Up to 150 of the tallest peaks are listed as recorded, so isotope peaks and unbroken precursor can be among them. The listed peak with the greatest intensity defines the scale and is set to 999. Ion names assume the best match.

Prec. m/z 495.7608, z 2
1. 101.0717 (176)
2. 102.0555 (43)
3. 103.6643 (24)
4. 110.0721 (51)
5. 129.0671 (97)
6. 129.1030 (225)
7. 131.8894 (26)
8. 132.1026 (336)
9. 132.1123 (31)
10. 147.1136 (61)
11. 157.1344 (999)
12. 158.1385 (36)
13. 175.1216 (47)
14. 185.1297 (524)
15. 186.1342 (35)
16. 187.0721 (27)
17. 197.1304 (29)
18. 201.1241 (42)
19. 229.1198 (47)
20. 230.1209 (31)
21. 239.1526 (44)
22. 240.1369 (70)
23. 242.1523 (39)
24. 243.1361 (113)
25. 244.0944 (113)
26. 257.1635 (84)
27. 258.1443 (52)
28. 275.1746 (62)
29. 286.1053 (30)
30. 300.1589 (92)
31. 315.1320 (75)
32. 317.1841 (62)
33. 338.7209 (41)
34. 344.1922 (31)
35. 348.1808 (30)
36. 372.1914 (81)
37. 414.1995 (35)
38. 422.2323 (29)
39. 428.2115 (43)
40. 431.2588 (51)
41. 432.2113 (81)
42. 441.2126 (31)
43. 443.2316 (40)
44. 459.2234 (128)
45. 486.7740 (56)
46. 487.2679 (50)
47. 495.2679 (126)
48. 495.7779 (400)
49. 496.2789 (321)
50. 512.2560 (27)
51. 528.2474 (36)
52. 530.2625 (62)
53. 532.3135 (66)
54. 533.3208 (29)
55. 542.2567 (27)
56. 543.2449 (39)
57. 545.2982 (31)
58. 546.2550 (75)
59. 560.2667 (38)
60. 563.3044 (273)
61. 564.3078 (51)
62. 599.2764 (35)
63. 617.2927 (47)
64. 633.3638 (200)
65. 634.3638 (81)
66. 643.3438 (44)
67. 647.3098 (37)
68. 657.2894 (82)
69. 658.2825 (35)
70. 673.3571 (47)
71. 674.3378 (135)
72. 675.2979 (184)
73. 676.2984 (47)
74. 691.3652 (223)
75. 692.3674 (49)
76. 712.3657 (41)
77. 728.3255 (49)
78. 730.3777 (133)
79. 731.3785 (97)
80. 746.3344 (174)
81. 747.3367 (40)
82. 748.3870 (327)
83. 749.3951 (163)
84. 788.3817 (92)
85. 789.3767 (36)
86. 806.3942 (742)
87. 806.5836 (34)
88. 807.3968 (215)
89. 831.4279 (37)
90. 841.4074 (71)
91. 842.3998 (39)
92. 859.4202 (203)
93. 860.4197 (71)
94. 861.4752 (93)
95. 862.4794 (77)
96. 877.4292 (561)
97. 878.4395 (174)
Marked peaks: [(132.10, "y1 +L"), (348.18, "y3 +SE"), (563.30, "y5 +KS"), (691.37, "y6 +Q"), (806.39, "y7 +D"), (877.43, "y8 +A"), (185.13, "b2 +LA"), (300.16, "b3 +D"), (428.21, "b4 +Q"), (643.34, "b6 +KS"), (730.38, "b7 +S"), (859.42, "b8 +E"), (243.14, "y2-H2O"), (545.30, "y5-H2O"), (673.36, "y6-H2O"), (674.34, "y6-NH3"), (788.38, "y7-H2O"), (712.37, "b7-H2O"), (841.41, "b8-H2O"), (842.40, "b8-NH3"), (157.13, "a2"), (831.43, "a8"), (187.07, "int. AD"), (244.09, "int. DQ"), (257.16, "int. QK"), (315.13, "int. ADQ"), (344.19, "int. QKS"), (372.19, "int. DQK"), (432.21, "int. KSSE"), (459.22, "int. DQKS"), (101.07, "immonium Q"), (102.06, "immonium E"), (158.14, "a2 M+1"), (186.13, "b2 M+1"), (564.31, "y5 M+1"), (692.37, "y6 M+1"), (731.38, "b7 M+1"), (807.40, "y7 M+1"), (860.42, "b8 M+1"), (878.44, "y8 M+1")]
Best candidate: LADQKSSEL
Posterior probability: 99%
Theoretical neutral mass: 989.5029 Da
Precursor mass error: +4.1 ppm
Share of listed intensity explained: 59%
Bonds covered: 7 of 8
Organism: Acididesulfobacillus acetoxydans
Precursor neutral mass: 989.507 Da
Residues whose order the peaks leave open: K5-S6

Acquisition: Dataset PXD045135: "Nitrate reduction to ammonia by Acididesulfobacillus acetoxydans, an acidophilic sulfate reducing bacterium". Biological source: Acididesulfobacillus acetoxydans. Recorded for this sample: strain: DSM 29876; material: cells; medium: anoxic basal medium with glycerol and yeast extract; time: mid-exponential phase; treatment: nitrate as electron acceptor (20 mM nitrate). For digestion, trypsin was used. Acquisition details: instrument Orbitrap Exploris 480, fragmentation HCD.